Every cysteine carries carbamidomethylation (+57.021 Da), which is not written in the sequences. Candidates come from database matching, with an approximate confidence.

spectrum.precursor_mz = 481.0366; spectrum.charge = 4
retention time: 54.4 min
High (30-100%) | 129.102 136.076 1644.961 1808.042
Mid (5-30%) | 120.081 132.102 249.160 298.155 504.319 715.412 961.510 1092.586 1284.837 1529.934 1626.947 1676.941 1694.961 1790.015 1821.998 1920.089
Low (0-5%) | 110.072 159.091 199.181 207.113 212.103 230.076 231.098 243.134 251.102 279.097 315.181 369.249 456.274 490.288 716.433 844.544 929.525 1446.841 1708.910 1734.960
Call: LYDNMKKALKLLKTEL
Confidence: 90%
Modified residues: none
Formula: C88H153N21O24S
Precursor mass error: +2.9 ppm
Explained intensity: 61%
Cleavages seen: 7 of 15
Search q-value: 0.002
Source protein: Anterior gradient protein 2 homolog (Agr2, O88312)
Taxon: Mus musculus
Order not fixed by the main ion series: N4-M5, K6-L9, K10-L12, K13-E15
Peak assignments:
132.102 → y1
136.076 → imm. Y
230.076 → internal DN
231.098 → internal TE
243.134 → y2-H2O
249.160 → a2
251.102 → internal YD-CO
279.097 → internal YD
490.288 → y4
716.433 → b12^2
844.544 → y7
1284.837 → y11
1529.934 → y13
1626.947 → y14-H2O
1644.961 → y14
1790.015 → b15
1808.042 → y15

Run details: Derived from Mus musculus. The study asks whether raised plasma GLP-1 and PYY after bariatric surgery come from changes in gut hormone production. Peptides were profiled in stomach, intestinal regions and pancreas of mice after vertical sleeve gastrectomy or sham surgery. Experimental condition: extract: 80% acetonitrile supernatant, HLB solid phase extraction, reduced and alkylated peptides. Peptides analyzed as is, no protease digest. Data acquired on Q Exactive.